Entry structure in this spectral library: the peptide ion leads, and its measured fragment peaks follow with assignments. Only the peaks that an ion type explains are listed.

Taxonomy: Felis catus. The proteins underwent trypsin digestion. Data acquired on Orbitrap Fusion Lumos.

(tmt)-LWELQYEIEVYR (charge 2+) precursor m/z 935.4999
136.075 33 imm. Y
158.092 16 y1-17
175.118 56 y1
230.169 100 whole tag
315.258 44 a1
321.156 13 y2-17
343.253 54 b1
353.181 29 int(ELQ-18)
371.191 14 int(ELQ)
437.250 17 y3
529.333 18 b2
566.291 12 y4
630.377 12 a3
658.375 55 b3
679.375 17 y5
771.458 28 b4
871.522 13 a5
899.516 53 b5
971.483 28 y7
1062.575 12 b6
1099.541 13 y8
1191.621 45 b7
1212.617 29 y9
1341.662 30 y10
1527.740 51 y11
1532.801 14 b10
1533.800 25 b10+i
Reliability: 99%

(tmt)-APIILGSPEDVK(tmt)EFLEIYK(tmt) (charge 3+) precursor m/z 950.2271
120.080 5 imm. F
136.075 6 imm. Y
183.148 17 int(PI-28)
211.143 20 int(PI)
230.169 100 whole tag
273.212 40 a1
301.207 70 b1
324.227 18 int(PII)
376.274 32 y1
483.347 8 a3
511.344 22 b3
539.338 28 y2
596.430 8 a4
624.427 42 b4
652.420 17 y3
737.510 17 b5
764.460 10 y8^2
781.463 16 y4
794.527 10 b6
813.995 41 y9^2
871.510 9 y10^2
881.562 17 b7
894.551 14 y5
904.528 14 b13^2
944.218 9 precursor-18^3
978.063 10 b14^2
984.553 27 y12^2
1028.074 8 y13^2
1034.603 8 b15^2
1041.611 20 y6
1056.582 28 y14^2
1099.125 11 b16^2
1113.125 23 y15^2
1169.667 13 y16^2
1170.657 13 y7
1222.682 11 b10
1274.732 48 y18^2
Reliability: 99%

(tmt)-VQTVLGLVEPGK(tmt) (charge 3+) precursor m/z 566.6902
102.054 1 imm. E
143.117 2 int(LG-28)
171.112 2 int(LG)
185.164 2 int(VL-28)
201.123 2 int(TV)
213.159 1 int(VL)
229.117 4 int(VE)
230.169 8 whole tag
265.678 33 y3^2
270.180 1 int(VLG)
284.196 1 int(LGL)
329.237 4 b1
376.275 14 y1
433.296 34 y2
457.296 5 b2
530.348 100 y3
540.333 3 b3-18
558.343 16 b3
629.416 4 a4
639.400 3 b4-18
641.380 14 y4-18
657.411 35 b4
659.390 22 y4
758.458 6 y5
770.495 17 b5
827.515 95 b6
912.604 7 a7
928.561 2 y7
940.599 42 b7
1039.666 7 b8
1168.707 6 b9
Reliability: 99%